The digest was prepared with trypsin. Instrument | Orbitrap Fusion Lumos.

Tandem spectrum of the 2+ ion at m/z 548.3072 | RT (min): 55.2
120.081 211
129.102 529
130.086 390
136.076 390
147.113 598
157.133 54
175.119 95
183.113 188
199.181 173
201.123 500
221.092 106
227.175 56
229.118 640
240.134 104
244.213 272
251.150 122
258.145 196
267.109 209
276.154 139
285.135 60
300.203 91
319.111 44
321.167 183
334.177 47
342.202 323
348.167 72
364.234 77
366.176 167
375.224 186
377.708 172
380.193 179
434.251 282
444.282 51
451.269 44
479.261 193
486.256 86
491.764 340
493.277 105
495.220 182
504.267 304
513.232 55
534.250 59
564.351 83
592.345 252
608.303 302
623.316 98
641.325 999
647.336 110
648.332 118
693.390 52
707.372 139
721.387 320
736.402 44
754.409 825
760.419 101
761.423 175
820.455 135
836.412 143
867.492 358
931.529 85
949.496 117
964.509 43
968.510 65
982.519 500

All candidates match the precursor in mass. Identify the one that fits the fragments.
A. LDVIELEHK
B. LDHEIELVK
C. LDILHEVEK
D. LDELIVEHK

Which one? C, LDILHEVEK. Ion matches (b and y): 7 for A, 10 for B, 18 for C and 7 for D.

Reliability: confident, 99%
Labelled peaks:
147.11 y(1)
276.15 y(2)
375.22 y(3)
504.27 y(4)
641.33 y(5)
321.17 y(5)^2+
754.41 y(6)
377.71 y(6)^2+
867.49 y(7)
434.25 y(7)^2+
982.52 y(8)
491.76 y(8)^2+
229.12 b(2)
342.20 b(3)
592.35 b(5)
721.39 b(6)
820.46 b(7)
949.50 b(8)
129.10 y(1)-H2O
130.09 y(1)-NH3
258.15 y(2)-H2O
486.26 y(4)-H2O
623.32 y(5)-H2O
736.40 y(6)-H2O
964.51 y(8)-H2O
201.12 a(2)
564.35 a(5)
693.39 a(6)
199.18 int. IL-CO
227.18 int. IL
251.15 int. LH
267.11 int. HE
348.17 int. HEV-H2O
364.23 int. ILH
366.18 int. HEV
380.19 int. LHE
479.26 int. DILH
493.28 int. ILHE
495.22 int. HEVE